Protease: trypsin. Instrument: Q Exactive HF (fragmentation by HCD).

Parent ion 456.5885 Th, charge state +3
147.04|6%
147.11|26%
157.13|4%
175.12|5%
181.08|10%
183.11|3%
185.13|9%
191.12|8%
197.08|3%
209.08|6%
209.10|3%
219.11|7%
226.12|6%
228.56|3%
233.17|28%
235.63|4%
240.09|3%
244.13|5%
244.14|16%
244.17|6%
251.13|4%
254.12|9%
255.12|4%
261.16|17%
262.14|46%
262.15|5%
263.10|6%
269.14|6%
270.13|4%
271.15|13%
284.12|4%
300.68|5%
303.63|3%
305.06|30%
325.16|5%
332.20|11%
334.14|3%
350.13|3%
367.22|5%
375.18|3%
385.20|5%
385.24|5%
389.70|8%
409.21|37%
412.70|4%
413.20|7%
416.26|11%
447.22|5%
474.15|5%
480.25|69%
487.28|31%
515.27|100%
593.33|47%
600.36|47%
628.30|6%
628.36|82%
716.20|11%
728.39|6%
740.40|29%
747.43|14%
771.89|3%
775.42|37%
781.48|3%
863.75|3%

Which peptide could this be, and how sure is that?
NRPFIFLAFDK
Reliability: 99%

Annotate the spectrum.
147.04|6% unknown
147.11|26% y1+
157.13|4% int(LA-CO)
175.12|5% unknown
181.08|10% unknown
183.11|3% unknown
185.13|9% int(LA)
191.12|8% int(AF-CO)
197.08|3% unknown
209.08|6% unknown
209.10|3% unknown
219.11|7% int(AF)
226.12|6% unknown
228.56|3% unknown
233.17|28% int(FI-CO)
235.63|4% unknown
240.09|3% unknown
244.13|5% y2-H2O+
244.14|16% unknown
244.17|6% unknown
251.13|4% unknown
254.12|9% b2-NH3+
255.12|4% unknown
261.16|17% int(FI)
262.14|46% y2+
262.15|5% unknown
263.10|6% int(FD)
269.14|6% unknown
270.13|4% unknown
271.15|13% b2+
284.12|4% unknown
300.68|5% unknown
303.63|3% unknown
305.06|30% unknown
325.16|5% unknown
332.20|11% int(FLA)
334.14|3% int(AFD)
350.13|3% unknown
367.22|5% unknown
375.18|3% unknown
385.20|5% unknown
385.24|5% unknown
389.70|8% unknown
409.21|37% y3+
412.70|4% unknown
413.20|7% unknown
416.26|11% unknown
447.22|5% unknown
474.15|5% unknown
480.25|69% y4+
487.28|31% a4+
515.27|100% b4+
593.33|47% y5+
600.36|47% a5+
628.30|6% unknown
628.36|82% b5+
716.20|11% unknown
728.39|6% unknown
740.40|29% y6+
747.43|14% a6+
771.89|3% unknown
775.42|37% b6+
781.48|3% unknown
863.75|3% unknown

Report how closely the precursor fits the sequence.
Calc. m/z 456.5872, error +2.9 ppm.